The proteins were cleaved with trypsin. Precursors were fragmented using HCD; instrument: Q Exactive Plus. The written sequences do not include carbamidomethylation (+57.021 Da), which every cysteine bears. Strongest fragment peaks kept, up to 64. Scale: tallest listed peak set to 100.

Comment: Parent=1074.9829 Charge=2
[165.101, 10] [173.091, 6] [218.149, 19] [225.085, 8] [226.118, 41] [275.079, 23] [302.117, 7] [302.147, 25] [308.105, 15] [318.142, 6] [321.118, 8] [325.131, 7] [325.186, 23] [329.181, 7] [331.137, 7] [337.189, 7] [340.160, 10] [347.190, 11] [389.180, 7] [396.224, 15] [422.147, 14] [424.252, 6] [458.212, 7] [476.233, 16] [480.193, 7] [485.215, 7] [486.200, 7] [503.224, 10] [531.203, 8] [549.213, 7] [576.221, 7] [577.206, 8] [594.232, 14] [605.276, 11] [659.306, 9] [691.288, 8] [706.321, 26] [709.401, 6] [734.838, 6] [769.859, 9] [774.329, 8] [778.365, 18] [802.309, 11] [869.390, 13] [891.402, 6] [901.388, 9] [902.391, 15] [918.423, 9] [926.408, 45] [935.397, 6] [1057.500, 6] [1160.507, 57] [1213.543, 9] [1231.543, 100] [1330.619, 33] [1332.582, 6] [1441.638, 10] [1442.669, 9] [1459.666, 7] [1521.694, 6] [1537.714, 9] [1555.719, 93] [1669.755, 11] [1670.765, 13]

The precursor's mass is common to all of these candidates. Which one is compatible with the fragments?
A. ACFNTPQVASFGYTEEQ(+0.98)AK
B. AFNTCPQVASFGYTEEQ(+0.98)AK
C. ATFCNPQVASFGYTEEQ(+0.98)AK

C fits best.

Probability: 99%
Marked peaks:
ion	m/z
b2	173.091
y2	218.149
int(PQ)	226.118
int(CN)	275.079
b3-18	302.147
int(FC)	308.105
int(PQV)	325.186
y3-18	329.181
int(NPQ)	340.160
y3	347.190
int(PQVA)	396.224
int(FCN)	422.147
y4	476.233
b4	480.193
b5-18	576.221
b5-17	577.206
b5	594.232
y5	605.276
b6	691.288
y6	706.321
y14-17^2	769.859
y14^2	778.365
b7-17	802.309
y7	869.390
b8-17	901.388
b8	918.423
y8	926.408
y10	1160.507
y11-18	1213.543
y11	1231.543
y12	1330.619
y13-17	1441.638
y14-18	1537.714
y14	1555.719
y15	1669.755
y15+i	1670.765